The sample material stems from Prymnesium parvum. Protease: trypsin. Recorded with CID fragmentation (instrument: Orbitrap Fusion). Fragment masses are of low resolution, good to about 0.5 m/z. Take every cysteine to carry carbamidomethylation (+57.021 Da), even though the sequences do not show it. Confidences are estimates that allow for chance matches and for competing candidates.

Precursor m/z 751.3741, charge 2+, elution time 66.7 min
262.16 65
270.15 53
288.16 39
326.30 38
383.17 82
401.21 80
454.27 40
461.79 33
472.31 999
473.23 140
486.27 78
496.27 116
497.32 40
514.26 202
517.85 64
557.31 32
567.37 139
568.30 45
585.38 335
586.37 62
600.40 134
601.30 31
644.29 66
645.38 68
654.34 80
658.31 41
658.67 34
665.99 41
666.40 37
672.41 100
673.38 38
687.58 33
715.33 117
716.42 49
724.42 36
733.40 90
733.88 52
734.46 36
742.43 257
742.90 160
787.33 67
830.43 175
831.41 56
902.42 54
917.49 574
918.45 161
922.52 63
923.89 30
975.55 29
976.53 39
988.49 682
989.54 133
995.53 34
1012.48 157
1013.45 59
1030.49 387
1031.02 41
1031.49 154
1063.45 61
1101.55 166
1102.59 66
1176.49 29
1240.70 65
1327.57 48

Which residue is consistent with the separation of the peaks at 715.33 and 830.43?
The distance between the peaks is 115.10, which fits the residue mass of aspartate (D), 115.03.

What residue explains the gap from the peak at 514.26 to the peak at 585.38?
Subtraction gives 71.12, which matches the residue mass of alanine (A) (71.04).

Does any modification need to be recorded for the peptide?
No modifications to list.

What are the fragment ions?
y2 (262.16), b3-H2O (270.15), b3 (288.16), b4-H2O (383.17), b4 (401.21), y4-H2O (454.27), y4 (472.31), y4 13C (473.23), a5 (486.27), b5-H2O (496.27), b5 (514.26), a6 (557.31), b6-H2O (567.37), b6 (585.38), b6 13C (586.37), y5 (600.40), y5 13C (601.30), b7-H2O (654.34), b7 (672.41), b7 13C (673.38), y6 (715.33), y6 13C (716.42), precursor-H2O²⁺ (742.43), b8 (787.33), y7 (830.43), y7 13C (831.41), b9 (902.42), y8 (917.49), y8 13C (918.45), y9 (988.49), y9 13C (989.54), b10-H2O (1012.48), b10 (1030.49), y10 (1101.55), y10 13C (1102.59), b12 (1240.70), b13 (1327.57)

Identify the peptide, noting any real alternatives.
GETLLASDDQPLSR
Reliability: very strong

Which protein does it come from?
Uncharacterized protein (AB1Y20_015346, A0AB34JZV4), residues 223 to 236.

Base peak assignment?
The annotation at m/z 472.31 is y4, which stands for the last 4 residues (PLSR), charge 1+.

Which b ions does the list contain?
b3, b4, b5, b6, b7, b8, b9, b10, b12 and b13.